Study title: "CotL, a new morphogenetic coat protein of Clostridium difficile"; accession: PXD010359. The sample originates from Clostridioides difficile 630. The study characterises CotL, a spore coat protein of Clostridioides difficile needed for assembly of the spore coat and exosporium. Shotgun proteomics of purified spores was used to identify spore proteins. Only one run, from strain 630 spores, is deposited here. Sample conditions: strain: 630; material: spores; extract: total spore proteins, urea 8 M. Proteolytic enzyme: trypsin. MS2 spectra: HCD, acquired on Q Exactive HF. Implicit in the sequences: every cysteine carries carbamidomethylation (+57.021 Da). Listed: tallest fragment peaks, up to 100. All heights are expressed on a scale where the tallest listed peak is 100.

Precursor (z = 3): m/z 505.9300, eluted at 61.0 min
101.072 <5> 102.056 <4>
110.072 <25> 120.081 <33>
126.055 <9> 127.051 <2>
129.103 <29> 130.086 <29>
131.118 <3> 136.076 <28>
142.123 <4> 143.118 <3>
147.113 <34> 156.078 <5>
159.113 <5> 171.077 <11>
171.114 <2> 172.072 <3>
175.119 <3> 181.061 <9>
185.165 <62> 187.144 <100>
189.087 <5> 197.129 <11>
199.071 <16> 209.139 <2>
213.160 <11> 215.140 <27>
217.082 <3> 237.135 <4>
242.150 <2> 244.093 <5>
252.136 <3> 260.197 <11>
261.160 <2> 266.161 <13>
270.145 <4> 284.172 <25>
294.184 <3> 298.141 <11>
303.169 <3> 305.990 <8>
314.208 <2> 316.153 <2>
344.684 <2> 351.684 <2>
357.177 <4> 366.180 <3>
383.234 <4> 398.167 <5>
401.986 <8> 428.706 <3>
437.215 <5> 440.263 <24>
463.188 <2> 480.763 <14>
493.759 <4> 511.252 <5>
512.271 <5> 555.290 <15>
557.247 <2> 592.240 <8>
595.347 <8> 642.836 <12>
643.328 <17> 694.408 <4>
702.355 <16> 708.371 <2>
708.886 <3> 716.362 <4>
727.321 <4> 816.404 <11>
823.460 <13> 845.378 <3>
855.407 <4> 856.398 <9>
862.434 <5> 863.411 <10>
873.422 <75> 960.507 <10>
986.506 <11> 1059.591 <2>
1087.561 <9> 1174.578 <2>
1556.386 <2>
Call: ESVITIGNFDGVHK (high, 99%)
Chemical formula: C67H106N18O22
Calculated mass: 1514.7729 Da
Bond coverage: 11 of 13
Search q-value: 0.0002
Organism: Clostridioides difficile
Annotated peaks: 147.113 y1, 284.172 y2, 440.263 y4, 555.290 y5, 702.355 y6, 351.684 y6²⁺, 816.404 y7, 873.422 y8, 437.215 y8²⁺, 986.506 y9, 493.759 y9²⁺, 1087.561 y10, 217.082 b2, 316.153 b3, 129.103 y1-H2O, 130.086 y1-NH3, 266.161 y2-H2O, 855.407 y8-H2O, 856.398 y8-NH3, 428.706 y8-NH3²⁺, 199.071 b2-H2O, 298.141 b3-H2O, 512.271 b5-H2O, 102.056 a1, 189.087 a2, 143.118 IG-CO internal, 171.114 IG internal, 172.072 GN internal, 185.165 VI-CO internal, 187.144 IT-CO internal, 197.129 IT-H2O internal, 209.139 VH-CO internal, 213.160 VI internal, 215.140 IT internal, 237.135 VH internal, 314.208 VIT internal, 110.072 immonium H, 120.081 immonium F